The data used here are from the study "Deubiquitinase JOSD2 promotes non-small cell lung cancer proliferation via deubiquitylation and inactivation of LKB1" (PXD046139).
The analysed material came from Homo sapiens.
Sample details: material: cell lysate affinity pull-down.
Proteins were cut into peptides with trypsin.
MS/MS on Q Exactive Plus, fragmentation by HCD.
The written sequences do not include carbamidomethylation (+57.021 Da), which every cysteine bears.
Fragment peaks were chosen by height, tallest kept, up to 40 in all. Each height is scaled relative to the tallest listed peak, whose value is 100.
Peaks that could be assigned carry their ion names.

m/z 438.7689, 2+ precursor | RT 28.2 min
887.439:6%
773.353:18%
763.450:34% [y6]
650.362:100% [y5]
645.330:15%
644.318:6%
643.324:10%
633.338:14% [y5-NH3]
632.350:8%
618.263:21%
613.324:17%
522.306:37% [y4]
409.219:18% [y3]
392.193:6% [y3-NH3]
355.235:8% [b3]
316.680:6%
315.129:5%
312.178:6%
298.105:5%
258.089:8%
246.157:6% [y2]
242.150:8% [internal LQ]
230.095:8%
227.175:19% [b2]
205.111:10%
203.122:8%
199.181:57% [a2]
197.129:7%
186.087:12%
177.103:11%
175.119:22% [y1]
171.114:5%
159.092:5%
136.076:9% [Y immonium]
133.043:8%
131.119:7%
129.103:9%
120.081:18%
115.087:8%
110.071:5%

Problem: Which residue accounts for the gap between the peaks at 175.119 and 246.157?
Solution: For a gap of 71.038, the match is alanine (A), with residue mass 71.037.

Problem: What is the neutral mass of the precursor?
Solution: 875.523 Da, where the mass equals 2 times (m/z − 1.00728).

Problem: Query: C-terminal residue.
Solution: R = arginine.

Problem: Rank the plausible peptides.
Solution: ILQLYAR
Confidence in the match: 98%
Runners-up: none

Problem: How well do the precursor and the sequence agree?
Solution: Taking 438.7687 as the calculated m/z, the error equals +0.4 ppm.